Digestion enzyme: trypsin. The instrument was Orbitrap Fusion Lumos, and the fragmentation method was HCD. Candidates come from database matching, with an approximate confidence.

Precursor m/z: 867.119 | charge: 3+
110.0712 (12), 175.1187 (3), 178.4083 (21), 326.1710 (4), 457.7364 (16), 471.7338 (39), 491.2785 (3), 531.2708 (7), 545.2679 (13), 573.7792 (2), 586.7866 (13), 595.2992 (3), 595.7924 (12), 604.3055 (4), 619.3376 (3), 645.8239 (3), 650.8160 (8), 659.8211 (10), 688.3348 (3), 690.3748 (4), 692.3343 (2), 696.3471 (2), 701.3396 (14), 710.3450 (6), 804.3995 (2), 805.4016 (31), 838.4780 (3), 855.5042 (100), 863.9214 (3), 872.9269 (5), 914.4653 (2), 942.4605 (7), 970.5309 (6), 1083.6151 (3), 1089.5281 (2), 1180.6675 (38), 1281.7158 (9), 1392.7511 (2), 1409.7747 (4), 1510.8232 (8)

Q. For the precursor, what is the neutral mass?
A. Neutral mass = 3 × (m/z − 1.00728) = 2598.335 Da.

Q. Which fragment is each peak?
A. 175.1187: y1, 855.5042: y8, 970.5309: y9, 1083.6151: y10, 1180.6675: y11, 1281.7158: y12, 1409.7747: y13, 1510.8232: y14, 491.2785: b2, 619.3376: b3, 690.3748: b4, 805.4016: b5, 942.4605: b6, 471.7338: b6++, 1089.5281: b7, 545.2679: b7++, 595.7924: b8++, 659.8211: b9++, 710.3450: b10++, 872.9269: b13++, 838.4780: y8-NH3, 1392.7511: y13-NH3, 586.7866: b8-H2O++, 650.8160: b9-H2O++, 701.3396: b10-H2O++, 863.9214: b13-H2O++, 914.4653: a6, 326.1710: internal-PLD, 110.0712: imm. H

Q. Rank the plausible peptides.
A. (+304.21)-GEQADHFTQTPLDPGSQVLVR, probability 0.99

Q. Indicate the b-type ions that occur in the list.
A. b2, b3, b4, b5, b6, b7, b8, b9, b10 and b13.

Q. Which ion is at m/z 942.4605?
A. Identity of m/z 942.4605: b6 - the first 6 residues (GEQADH), charge 1+.

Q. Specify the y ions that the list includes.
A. y1, y8, y9, y10, y11, y12, y13 and y14.

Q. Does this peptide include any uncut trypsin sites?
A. None were missed.